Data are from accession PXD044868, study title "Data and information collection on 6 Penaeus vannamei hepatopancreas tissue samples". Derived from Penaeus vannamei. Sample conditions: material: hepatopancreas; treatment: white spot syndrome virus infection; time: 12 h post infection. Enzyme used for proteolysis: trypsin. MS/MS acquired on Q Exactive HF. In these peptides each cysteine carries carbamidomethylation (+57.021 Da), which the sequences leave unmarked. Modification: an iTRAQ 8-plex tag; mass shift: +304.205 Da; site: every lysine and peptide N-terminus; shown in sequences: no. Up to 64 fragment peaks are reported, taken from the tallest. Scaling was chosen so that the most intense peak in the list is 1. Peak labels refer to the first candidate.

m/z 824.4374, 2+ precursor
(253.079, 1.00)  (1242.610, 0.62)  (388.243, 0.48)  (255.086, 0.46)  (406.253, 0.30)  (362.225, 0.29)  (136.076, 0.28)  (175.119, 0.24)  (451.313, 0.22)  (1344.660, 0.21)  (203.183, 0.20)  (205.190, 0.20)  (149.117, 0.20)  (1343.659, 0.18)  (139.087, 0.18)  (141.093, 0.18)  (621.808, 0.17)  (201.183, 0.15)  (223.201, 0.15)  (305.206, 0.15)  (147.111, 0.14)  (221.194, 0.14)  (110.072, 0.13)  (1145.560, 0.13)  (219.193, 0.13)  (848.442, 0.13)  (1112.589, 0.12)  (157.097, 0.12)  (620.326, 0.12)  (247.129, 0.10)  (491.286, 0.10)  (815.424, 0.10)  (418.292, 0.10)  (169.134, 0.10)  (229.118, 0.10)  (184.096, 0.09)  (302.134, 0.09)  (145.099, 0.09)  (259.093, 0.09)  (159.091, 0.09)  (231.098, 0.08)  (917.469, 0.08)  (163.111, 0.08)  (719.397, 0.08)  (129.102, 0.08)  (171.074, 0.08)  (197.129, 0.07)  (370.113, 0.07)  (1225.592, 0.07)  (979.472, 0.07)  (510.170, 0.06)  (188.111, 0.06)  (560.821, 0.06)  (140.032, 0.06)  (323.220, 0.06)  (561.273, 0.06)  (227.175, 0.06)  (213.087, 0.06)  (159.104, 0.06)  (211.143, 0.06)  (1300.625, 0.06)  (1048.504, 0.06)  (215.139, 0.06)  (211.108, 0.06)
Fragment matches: y1 = 175.119, y4 = 561.273, y7 = 917.469, y8 = 1048.504, y9 = 1145.560, y10 = 1242.610, y10++ = 621.808, y10-NH3 = 1225.592, prec-H2O++ = 815.424, imm W = 159.091
Hits:
#1 TPPMGWLAWER (secure, 99%)
Mods: only the fixed ones
Elemental formula: C70[13C]7H114N19[15N]O18S
Calculated mass: 1646.8546 Da
Error: +3.4 ppm
Bonds covered: 6 of 10
Observed mass: 1646.860 Da